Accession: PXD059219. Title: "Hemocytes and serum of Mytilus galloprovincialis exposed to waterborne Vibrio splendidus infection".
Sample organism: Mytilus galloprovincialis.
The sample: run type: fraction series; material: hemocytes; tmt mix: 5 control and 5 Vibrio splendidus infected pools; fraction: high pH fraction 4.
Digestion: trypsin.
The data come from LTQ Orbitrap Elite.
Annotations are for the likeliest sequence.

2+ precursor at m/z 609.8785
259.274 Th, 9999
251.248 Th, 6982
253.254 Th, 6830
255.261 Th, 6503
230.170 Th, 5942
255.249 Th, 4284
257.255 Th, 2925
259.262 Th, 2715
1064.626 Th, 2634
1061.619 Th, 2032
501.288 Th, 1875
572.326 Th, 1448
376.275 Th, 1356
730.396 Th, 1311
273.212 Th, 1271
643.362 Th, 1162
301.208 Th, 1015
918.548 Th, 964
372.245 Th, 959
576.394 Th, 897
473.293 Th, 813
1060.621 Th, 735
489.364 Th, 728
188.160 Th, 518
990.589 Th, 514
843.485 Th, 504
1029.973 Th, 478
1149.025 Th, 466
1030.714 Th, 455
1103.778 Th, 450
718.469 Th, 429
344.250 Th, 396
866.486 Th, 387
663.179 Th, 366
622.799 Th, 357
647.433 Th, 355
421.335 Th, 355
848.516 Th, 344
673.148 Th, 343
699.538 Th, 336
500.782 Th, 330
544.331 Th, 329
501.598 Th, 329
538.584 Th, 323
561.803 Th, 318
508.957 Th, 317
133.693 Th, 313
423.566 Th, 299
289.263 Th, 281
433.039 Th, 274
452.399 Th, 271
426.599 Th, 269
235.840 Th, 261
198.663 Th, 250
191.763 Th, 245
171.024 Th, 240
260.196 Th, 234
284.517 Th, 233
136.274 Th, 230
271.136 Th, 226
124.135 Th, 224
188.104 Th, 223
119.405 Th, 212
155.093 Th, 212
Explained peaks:
  230.170 tag ion
  273.212 a1
  301.208 b1
  344.250 a2
  372.245 b2
  376.275 y1
  473.293 a3
  489.364 y2
  501.288 b3
  544.331 a4
  572.326 b4
  576.394 y3
  643.362 b5
  647.433 y4
  718.469 y5
  730.396 b6
  843.485 b7
  918.548 y7
Putative peptide: (+229.16)-AAEAASIK(+229.16)
Certainty: very strong, 99%
Formula: C48[13C]8H97N11[15N]2O16; Explained intensity: 28%; Backbone bonds with an ion: 7 of 7; Neutral mass: 1217.742 Da